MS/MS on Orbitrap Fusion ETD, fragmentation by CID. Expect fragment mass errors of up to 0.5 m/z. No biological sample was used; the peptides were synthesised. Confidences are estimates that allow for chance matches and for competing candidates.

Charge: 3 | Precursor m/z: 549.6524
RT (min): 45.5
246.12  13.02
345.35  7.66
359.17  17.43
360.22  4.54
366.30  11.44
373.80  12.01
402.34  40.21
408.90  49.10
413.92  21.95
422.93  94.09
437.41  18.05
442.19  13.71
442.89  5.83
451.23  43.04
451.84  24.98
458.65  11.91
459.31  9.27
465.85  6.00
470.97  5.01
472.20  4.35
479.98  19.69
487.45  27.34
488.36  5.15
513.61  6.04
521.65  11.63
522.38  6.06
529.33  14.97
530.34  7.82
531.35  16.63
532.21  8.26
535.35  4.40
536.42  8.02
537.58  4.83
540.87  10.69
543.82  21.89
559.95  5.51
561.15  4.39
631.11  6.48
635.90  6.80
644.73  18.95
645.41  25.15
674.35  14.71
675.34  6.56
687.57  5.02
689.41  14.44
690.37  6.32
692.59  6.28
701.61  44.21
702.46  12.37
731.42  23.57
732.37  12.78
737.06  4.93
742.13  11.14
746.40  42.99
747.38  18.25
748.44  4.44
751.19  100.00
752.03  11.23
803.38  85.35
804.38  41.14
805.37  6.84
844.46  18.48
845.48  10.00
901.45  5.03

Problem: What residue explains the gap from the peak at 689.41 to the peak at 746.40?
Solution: The gap comes to 56.99. The residue that fits is glycine (G), residue mass 57.02.

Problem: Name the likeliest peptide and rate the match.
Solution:
#1 SRLGFLGLGGC[Carbamidomethyl]GLIVK [secure, 99%]

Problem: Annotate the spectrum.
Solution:
ion	m/z
y(2)	246.12
y(6)^2	345.35
y(3)	359.17
y(3) M+1	360.22
b(7)^2	366.30
y(7)^2	373.80
y(8)^2	402.34
b(8)-H2O^2	413.92
b(8)^2	422.93
b(9)-H2O^2	442.19
b(9)^2	451.23
y(9)^2	458.65
b(10)^2	479.98
y(10)^2	487.45
y(5)	529.33
b(11)^2	559.95
b(13)-H2O^2	635.90
b(13)^2	644.73
b(6)	674.35
b(6) M+1	675.34
y(6)	689.41
y(6) M+1	690.37
b(14)^2	701.61
b(7)	731.42
b(7) M+1	732.37
y(7)	746.40
y(7) M+1	747.38
b(15)^2	751.19
y(8)	803.38
y(8) M+1	804.38
b(8)	844.46
b(8) M+1	845.48
b(9)	901.45